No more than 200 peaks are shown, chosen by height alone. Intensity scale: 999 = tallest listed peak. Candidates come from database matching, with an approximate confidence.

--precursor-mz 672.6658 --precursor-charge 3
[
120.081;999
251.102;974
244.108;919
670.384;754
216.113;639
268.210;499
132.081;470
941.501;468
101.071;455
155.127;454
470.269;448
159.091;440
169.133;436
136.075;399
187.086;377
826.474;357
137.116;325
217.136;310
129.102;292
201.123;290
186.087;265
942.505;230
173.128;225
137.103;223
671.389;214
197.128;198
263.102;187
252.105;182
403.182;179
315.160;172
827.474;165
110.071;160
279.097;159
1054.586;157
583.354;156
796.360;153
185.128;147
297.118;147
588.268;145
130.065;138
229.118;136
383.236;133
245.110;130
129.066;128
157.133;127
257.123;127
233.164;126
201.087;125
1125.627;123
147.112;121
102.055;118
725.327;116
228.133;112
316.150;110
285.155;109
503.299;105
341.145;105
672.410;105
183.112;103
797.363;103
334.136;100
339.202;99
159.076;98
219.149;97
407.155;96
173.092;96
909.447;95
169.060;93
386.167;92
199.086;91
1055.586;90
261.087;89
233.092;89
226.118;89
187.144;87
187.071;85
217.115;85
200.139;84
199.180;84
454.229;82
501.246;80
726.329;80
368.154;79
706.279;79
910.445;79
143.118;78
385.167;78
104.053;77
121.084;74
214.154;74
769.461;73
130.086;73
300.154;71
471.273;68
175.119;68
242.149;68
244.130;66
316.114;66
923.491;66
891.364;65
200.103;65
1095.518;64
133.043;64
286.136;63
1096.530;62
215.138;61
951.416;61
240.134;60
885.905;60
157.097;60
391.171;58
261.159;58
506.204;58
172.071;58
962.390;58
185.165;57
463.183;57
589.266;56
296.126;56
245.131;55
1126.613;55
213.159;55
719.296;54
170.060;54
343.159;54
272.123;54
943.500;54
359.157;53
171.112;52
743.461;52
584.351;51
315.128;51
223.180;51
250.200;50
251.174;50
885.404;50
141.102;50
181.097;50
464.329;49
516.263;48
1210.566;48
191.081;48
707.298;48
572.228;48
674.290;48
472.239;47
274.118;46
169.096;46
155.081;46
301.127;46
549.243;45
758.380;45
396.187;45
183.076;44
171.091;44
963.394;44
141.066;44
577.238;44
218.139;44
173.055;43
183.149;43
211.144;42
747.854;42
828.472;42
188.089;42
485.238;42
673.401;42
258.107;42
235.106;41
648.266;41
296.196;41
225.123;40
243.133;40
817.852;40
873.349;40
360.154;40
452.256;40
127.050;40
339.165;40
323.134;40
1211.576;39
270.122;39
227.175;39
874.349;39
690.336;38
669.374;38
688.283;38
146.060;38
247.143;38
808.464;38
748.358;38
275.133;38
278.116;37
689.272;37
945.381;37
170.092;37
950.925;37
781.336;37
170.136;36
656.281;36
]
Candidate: GWFDAEGQALDGVSISDLK(+8) - secure
Formula: C83[13C]6H134N20[15N]2O31
Calculated monoisotopic mass: 2014.9727 Da
Error: +1.4 ppm
From protein: Replication protein A 70 kDa DNA-binding subunit (RPA1, P27694)
Location: 413-431
Species: Homo sapiens
Precursor neutral mass: 2014.976 Da
Fragment matches: 155.127 -> y1; 268.210 -> y2; 383.236 -> y3; 470.269 -> y4; 583.354 -> y5; 670.384 -> y6; 769.461 -> y7; 826.474 -> y8; 941.501 -> y9; 1054.586 -> y10; 1125.627 -> y11; 244.108 -> b2; 391.171 -> b3; 506.204 -> b4; 577.238 -> b5; 706.279 -> b6; 891.364 -> b8; 962.390 -> b9; 137.116 -> y1-H2O; 250.200 -> y2-H2O; 452.256 -> y4-H2O; 808.464 -> y8-H2O; 923.491 -> y9-H2O; 873.349 -> b8-H2O; 945.381 -> b9-NH3; 216.113 -> a2; 549.243 -> a5; 226.118 -> GVS-H2O internal; 244.130 -> GVS internal; 257.123 -> GQA internal; 258.107 -> AEG internal; 272.123 -> DGV internal; 297.118 -> EGQ-H2O internal; 300.154 -> ALD internal; 315.128 -> EGQ internal; 316.114 -> DAE internal; 316.150 -> ISD internal; 359.157 -> DGVS internal; 386.167 -> AEGQ internal; 403.182 -> SISD internal; 463.183 -> FDAE internal; 101.071 -> imm(Q); 102.055 -> imm(E); 120.081 -> imm(F); 159.091 -> imm(W); 121.084 -> imm(F) isotope; 217.115 -> a2 isotope; 245.110 -> b2 isotope; 471.273 -> y4 isotope; 671.389 -> y6 isotope; 827.474 -> y8 isotope; 828.472 -> y8 2nd isotope; 874.349 -> b8-H2O isotope; 942.505 -> y9 isotope; 943.500 -> y9 2nd isotope; 963.394 -> b9 isotope; 1055.586 -> y10 isotope

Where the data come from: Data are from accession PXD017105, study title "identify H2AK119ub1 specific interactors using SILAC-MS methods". Biological source: Homo sapiens. The study seeks nuclear proteins that bind specifically to nucleosomes carrying H2A lysine 119 monoubiquitination. Immobilised unmodified H2A or H2AK119ub1 mononucleosomes were incubated with SILAC light or heavy 293T nuclear extracts, and the pull-downs were combined and analysed in forward and label-swapped reverse experiments, each in duplicate. Recorded for this sample: strain: HEK293T; material: nuclear extract pull-down; extract: mononucleosome pull-down, in-gel digest; bait: H2AK119ub1 mononucleosome and unmodified H2A mononucleosome mixed. enzyme=trypsin. MS/MS on Q Exactive, fragmentation by HCD.